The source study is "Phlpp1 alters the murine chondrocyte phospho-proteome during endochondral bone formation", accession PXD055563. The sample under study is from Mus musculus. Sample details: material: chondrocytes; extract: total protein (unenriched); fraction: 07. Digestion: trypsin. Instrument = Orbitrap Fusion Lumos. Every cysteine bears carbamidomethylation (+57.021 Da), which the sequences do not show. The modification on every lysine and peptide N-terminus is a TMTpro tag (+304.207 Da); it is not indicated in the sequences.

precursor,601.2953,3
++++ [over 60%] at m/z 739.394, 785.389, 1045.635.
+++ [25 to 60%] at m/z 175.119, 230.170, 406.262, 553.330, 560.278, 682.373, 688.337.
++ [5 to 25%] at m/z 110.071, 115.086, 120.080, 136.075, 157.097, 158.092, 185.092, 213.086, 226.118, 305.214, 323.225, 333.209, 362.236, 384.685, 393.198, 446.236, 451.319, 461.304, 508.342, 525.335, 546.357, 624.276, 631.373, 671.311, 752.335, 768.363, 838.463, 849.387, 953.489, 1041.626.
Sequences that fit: {"TFEGVDPQNTSM[Oxidation]R": "99%"}
Mods: oxidation on M12
Elemental formula: C69[13C]7H121N19[15N]2O27S
Calculated mass: 1800.8637 Da
Bond coverage: 9 of 12
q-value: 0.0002
From protein: Rab GDP dissociation inhibitor alpha (Gdi1, P50396)
Taxon: Mus musculus
Neutral mass: 1800.864 Da
Order taken from the database: N9-M12
Marked peaks: 175.119 is y1+ +R | 624.276 is y5+ | 752.335 is y6+ +Q | 849.387 is y7+ +P | 406.262 is b1+ +T | 553.330 is b2+ +F | 682.373 is b3+ +E | 739.394 is b4+ +G | 838.463 is b5+ +V | 953.489 is b6+ +D | 158.092 is y1-NH3+ | 446.236 is y4-CH4SO+ | 560.278 is y5-CH4SO+ | 688.337 is y6-CH4SO+ | 785.389 is y7-CH4SO+ | 525.335 is a2+ | 120.080 is immonium F | 305.214 is whole tag